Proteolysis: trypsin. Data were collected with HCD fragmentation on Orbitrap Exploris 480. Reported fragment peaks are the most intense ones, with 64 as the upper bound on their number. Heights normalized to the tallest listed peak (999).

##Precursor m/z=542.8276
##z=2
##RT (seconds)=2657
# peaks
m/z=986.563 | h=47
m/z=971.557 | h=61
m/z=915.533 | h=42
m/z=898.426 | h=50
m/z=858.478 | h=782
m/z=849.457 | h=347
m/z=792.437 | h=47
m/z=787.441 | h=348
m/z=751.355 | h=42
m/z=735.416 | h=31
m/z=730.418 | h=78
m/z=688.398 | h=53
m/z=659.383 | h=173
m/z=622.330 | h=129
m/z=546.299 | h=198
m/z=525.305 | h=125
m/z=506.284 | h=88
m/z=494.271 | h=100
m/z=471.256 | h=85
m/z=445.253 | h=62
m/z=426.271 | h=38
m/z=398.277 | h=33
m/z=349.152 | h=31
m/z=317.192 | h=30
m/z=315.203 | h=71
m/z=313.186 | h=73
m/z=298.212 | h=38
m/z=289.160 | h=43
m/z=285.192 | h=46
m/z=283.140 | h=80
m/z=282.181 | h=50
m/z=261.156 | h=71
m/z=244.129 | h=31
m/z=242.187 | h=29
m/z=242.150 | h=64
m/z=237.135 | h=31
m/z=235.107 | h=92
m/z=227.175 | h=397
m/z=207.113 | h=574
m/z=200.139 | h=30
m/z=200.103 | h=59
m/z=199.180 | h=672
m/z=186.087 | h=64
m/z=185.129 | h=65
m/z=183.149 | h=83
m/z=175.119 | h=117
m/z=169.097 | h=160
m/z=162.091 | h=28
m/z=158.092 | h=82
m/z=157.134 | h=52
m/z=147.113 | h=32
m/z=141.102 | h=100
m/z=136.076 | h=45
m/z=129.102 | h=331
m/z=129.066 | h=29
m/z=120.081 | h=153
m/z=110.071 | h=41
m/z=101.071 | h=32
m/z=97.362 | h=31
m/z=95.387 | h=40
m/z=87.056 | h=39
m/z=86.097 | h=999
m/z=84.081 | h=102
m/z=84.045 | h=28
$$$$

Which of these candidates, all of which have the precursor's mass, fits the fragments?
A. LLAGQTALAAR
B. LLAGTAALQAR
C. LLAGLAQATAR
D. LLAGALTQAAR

Final answer: D, LLAGALTQAAR.

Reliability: 99%
Annotated peaks: imm. Q-NH3 (84.045), imm. L/I (86.097), imm. Q (101.071), AG internal (129.066), LA-CO internal (157.134), y1-NH3 (158.092), y1 (175.119), LA internal (185.129), a2 (199.180), QA internal (200.103), b2 (227.175), LAG internal (242.150), b3 (298.212), LAGA internal (313.186), y3 (317.192), a5 (398.277), b5 (426.271), y4 (445.253), y5 (546.299), y6 (659.383), y7 (730.418), y8 (787.441), y9 (858.478), y10 (971.557)
Further peaks fit a co-eluting peptide: SFGGIQGVYR [z=2] - b2 (235.107), b4 (349.152), y4 (494.271), y5 (622.330), y6 (735.416), y7 (792.437), y8 (849.457)